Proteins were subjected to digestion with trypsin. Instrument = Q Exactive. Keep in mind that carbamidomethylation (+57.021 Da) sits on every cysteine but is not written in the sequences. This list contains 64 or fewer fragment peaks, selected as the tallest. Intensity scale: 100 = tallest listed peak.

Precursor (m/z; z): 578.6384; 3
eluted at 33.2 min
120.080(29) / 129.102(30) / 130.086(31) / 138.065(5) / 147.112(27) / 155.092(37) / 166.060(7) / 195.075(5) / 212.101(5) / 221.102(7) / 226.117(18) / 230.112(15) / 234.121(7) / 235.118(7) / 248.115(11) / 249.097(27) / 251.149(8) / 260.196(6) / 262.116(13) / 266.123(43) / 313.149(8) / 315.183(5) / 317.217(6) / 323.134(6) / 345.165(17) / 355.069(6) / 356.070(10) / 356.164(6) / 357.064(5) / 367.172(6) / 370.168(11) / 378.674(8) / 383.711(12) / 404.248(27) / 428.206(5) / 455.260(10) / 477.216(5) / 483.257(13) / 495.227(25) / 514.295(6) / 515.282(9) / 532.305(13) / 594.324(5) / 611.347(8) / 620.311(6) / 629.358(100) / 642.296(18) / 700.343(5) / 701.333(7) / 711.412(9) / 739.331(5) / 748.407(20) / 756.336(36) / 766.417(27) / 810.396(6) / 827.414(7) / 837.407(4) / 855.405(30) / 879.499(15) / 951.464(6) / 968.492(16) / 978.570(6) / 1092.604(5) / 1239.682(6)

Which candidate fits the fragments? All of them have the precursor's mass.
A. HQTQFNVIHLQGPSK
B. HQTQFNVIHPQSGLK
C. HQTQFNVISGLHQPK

Candidate B. Matched fragment ions of the b and y series: 19 for A, 23 for B and 17 for C.

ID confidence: very high, 99%
Interpreted peaks:
147.112  y1
260.196  y2
317.217  y3
404.248  y4
532.305  y5
629.358  y6
315.183  y6^2
766.417  y7
383.711  y7^2
879.499  y8
978.570  y9
1092.604  y10
1239.682  y11
266.123  b2
367.172  b3
495.227  b4
248.115  b4^2
642.296  b5
756.336  b6
378.674  b6^2
855.405  b7
428.206  b7^2
968.492  b8
129.102  y1-18
130.086  y1-17
514.295  y5-18
515.282  y5-17
611.347  y6-18
748.407  y7-18
249.097  b2-17
477.216  b4-18
951.464  b8-17
700.343  b12-18^2
827.414  a7
212.101  int(QT-18)
226.117  int(PQ)
230.112  int(QT)
234.121  int(FN-28)
235.118  int(HP)
251.149  int(IH)
262.116  int(FN)
313.149  int(PQS)
370.168  int(PQSG)
483.257  int(PQSGL)
120.080  immonium F